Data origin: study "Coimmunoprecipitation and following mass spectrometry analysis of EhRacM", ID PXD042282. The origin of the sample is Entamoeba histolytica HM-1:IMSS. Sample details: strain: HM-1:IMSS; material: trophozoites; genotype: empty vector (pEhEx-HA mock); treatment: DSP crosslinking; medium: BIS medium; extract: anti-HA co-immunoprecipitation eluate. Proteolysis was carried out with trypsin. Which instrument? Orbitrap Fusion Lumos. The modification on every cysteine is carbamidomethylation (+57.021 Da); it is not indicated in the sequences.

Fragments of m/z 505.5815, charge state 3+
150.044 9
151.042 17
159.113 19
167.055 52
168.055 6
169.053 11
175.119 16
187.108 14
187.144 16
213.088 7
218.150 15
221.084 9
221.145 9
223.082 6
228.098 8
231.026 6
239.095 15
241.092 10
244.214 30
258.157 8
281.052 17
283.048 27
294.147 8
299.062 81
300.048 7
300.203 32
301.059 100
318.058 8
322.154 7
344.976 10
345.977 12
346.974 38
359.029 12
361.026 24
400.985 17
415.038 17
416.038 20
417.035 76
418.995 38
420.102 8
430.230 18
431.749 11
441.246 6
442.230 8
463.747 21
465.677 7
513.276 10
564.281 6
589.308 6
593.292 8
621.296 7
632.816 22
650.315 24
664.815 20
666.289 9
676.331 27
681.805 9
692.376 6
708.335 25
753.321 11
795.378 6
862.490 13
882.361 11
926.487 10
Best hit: VSSADEPHKLEM(ox)R
Assignment confidence: 90%
Elemental formula: C62H103N19O23S
Calculated monoisotopic mass: 1513.7195 Da
Mass error: +2.1 ppm
Intensity explained: 20%
Bond coverage: 8 of 12
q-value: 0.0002
Protein match: Protein kinase, putative (EHI_158590, C4M7G3)
Protein positions: 411-423
Order taken from the database: A4-E6, P7-H8, L10-E11
Fragment ions:
ion	m/z
y12-CH4SO^2	676.331
y12^2	708.335
y11-CH4SO^2	632.816
y7^2	463.747
y11^2	664.815
a2	159.113
y1	175.119
b2	187.108
y7-CH4SO	862.490
y7-CH4SO^2	431.749
y7	926.487
y2-CH4SO	258.157
y2	322.154
y10^2	621.296
y5	692.376
y4	564.281